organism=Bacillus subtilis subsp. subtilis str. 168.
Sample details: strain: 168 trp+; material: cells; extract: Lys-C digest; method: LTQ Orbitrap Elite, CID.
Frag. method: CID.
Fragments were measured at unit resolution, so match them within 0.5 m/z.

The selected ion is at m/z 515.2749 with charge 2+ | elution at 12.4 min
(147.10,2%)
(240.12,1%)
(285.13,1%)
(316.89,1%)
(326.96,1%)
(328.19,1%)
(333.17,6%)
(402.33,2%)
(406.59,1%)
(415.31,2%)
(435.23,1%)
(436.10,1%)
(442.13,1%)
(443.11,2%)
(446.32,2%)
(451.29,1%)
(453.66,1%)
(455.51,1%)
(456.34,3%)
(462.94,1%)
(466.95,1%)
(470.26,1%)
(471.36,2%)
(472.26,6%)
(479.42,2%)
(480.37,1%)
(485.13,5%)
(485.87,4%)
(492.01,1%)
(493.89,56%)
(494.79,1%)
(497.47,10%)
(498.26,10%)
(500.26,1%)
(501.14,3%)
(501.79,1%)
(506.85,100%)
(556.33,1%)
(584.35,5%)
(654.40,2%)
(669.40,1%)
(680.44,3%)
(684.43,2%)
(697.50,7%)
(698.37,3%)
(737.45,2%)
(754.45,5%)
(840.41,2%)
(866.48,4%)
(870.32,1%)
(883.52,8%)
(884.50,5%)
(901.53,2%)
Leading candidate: (carb)-RQQQLGEK (80%)
What each peak is:
  333.17 y3+
  456.34 b3+
  584.35 b4+
  680.44 b5-NH3+
  697.50 b5+
  698.37 b5+ 13C
  737.45 b6-NH3+
  754.45 b6+
  866.48 b7-NH3+
  883.52 b7+
  884.50 b7+ 13C